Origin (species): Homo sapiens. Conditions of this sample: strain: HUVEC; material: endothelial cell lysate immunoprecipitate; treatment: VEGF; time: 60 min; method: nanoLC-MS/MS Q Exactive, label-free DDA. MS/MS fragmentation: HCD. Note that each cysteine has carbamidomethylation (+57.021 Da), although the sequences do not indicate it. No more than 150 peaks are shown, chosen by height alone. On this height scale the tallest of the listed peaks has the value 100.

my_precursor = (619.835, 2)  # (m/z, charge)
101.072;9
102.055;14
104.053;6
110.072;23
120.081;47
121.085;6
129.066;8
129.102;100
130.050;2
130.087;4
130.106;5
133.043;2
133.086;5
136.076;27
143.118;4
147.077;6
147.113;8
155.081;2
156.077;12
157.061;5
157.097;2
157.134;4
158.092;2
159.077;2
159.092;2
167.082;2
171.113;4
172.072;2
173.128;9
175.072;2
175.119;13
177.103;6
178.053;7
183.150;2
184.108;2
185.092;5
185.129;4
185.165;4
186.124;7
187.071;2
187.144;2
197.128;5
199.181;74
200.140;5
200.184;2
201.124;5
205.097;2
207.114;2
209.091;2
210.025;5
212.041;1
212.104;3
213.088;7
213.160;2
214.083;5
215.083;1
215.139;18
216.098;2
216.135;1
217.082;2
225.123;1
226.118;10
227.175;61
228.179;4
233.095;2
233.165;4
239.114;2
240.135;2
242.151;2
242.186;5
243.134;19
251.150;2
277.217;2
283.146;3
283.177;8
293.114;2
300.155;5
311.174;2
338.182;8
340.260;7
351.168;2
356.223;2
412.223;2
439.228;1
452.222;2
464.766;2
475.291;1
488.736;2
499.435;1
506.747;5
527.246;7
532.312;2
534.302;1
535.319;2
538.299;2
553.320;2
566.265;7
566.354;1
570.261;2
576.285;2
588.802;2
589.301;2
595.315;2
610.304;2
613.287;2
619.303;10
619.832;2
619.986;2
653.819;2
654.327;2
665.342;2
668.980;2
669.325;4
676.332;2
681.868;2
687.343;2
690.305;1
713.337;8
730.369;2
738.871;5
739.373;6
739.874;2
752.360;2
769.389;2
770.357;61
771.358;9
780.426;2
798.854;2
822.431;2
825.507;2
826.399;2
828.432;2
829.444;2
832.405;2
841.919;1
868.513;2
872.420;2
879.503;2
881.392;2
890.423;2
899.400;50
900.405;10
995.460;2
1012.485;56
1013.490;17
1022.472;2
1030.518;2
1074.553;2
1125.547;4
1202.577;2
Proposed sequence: LLLEGFNNYR 99%
Mods: none | Chemical formula: C57H87N15O16 | Theoretical neutral mass: 1237.6455 Da | Backbone bonds with an ion: 8 of 9 | Protein's organism: Homo sapiens | Precursor neutral mass: 1237.655 Da
Peak identities: 102.055 Imm-E, 120.081 Imm-F, 121.085 Imm-F 13C, 136.076 Imm-Y, 158.092 y1-NH3+, 159.077 int(EG-CO), 175.119 y1+, 177.103 int(GF-CO), 187.071 int(EG), 199.181 a2+, 200.184 a2+ 13C, 205.097 int(GF), 215.139 int(LE-CO), 225.123 int(LE-H2O), 227.175 b2+, 228.179 b2+ 13C, 243.134 int(LE), 300.155 int(LEG), 338.182 y2+, 340.260 b3+, 452.222 y3+, 506.747 y8++, 566.265 y4+, 619.832 parent++, 713.337 y5+, 770.357 y6+, 771.358 y6+ 13C, 881.392 y7-H2O+, 899.400 y7+, 900.405 y7+ 13C, 995.460 y8-NH3+, 1012.485 y8+, 1013.490 y8+ 13C